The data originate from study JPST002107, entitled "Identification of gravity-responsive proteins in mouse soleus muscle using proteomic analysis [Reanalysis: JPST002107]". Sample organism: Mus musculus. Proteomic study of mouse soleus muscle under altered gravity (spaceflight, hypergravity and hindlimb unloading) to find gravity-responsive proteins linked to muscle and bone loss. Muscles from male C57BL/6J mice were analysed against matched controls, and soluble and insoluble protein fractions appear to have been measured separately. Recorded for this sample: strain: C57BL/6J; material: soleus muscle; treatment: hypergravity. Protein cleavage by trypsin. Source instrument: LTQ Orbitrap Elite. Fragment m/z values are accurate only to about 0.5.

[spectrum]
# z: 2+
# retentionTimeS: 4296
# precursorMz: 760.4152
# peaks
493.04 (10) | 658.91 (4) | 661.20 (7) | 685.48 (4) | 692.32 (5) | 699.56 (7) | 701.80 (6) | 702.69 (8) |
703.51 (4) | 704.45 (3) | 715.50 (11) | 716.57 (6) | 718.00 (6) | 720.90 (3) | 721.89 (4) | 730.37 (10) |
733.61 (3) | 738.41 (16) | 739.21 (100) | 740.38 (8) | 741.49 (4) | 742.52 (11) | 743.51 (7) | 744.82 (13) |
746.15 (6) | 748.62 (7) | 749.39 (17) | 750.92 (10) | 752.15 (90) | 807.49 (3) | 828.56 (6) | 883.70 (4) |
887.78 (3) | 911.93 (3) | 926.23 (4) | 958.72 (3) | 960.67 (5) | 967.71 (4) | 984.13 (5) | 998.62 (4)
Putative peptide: no peptide assigned
Precursor neutral mass: 1518.816 Da